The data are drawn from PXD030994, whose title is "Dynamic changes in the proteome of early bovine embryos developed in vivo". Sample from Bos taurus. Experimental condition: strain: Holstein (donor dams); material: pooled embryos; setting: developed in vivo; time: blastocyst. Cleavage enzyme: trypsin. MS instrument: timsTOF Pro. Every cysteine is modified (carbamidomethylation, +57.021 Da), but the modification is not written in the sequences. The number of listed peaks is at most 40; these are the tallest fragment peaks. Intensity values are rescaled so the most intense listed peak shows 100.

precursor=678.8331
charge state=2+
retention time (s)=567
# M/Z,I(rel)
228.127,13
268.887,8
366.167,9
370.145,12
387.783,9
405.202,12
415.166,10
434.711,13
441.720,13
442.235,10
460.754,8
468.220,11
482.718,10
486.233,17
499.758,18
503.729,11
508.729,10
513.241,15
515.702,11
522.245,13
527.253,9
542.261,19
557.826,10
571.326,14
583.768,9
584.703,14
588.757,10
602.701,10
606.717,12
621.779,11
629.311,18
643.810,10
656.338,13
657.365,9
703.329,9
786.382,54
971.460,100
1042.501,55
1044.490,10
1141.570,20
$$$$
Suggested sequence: SQVAGQMLHGGGSK (confidence 90%)
Modifications: none
Chemical formula: C55H93N19O19S
Theoretical neutral mass: 1355.6616 Da
Mass error: -7.3 ppm
Backbone bonds with an ion: 6 of 13
Protein match: Carnitine O-acetyltransferase (CRAT, Q08DN5)
Location: 302-315
Protein's organism: Bos taurus
Order taken from the database: S1-Q2, G5-Q6, M7-L8, G10-K14
Identified fragments: y(10)+ at 971.460, y(11)+ at 1042.501, y(8)+ at 786.382, y(12)+ at 1141.570, y(6)+ at 542.261, y(10)++ at 486.233, y(11)-NH3++ at 513.241, y(5)+ at 405.202, b(9)-NH3++ at 468.220